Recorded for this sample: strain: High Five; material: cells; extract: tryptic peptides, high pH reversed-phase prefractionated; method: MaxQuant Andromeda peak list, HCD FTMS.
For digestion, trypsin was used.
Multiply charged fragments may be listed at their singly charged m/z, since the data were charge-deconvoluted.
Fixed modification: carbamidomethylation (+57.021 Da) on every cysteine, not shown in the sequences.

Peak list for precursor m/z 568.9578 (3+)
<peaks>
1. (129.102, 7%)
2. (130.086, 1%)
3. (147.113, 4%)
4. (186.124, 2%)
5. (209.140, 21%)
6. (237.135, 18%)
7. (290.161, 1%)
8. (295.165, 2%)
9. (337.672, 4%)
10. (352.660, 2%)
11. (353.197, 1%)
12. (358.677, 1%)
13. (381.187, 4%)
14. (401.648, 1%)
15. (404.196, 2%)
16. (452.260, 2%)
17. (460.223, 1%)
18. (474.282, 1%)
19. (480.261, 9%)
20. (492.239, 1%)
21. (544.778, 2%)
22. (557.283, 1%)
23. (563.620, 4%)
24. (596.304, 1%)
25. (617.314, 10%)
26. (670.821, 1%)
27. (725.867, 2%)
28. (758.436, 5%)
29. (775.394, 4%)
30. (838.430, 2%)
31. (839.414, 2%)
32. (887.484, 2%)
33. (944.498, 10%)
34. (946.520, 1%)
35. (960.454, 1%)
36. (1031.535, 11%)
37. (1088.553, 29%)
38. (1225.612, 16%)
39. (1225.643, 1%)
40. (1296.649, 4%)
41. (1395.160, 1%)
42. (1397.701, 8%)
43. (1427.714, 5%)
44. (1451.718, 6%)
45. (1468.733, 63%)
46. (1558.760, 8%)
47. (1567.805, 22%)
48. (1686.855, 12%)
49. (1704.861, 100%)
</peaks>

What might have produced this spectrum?
* HVATAHGSGEGARPVMK, 99%

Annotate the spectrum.
129.102,y1-H2O
130.086,y1-NH3
147.113,y1
209.140,a2
237.135,b2
290.161,b3-H2O
337.672,b7²⁺
381.187,b8²⁺
452.260,a5
474.282,y4
480.261,b5
544.778,y11²⁺
617.314,b6
725.867,y15-H2O²⁺
758.436,y7
775.394,y16-H2O²⁺
887.484,y8
944.498,y9
1031.535,y10
1088.553,y11
1225.612,y12
1296.649,y13
1397.701,y14
1427.714,b15
1451.718,y15-NH3
1468.733,y15
1558.760,b16
1567.805,y16
1704.861,parent

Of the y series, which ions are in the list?
y1, y4, y7, y8, y9, y10, y11, y12, y13, y14, y15 and y16.

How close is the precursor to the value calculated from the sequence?
The m/z should be 568.9581 in theory, so the error is -0.6 ppm.

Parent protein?
LOW QUALITY PROTEIN: metastasis-associated protein MTA3 (LOC118275262, A0A9R0DQG8, Spodoptera frugiperda), residues 506 to 522; the same sequence is also encoded elsewhere (other genes: 2).

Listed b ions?
b2, b5, b6, b7, b8, b15 and b16.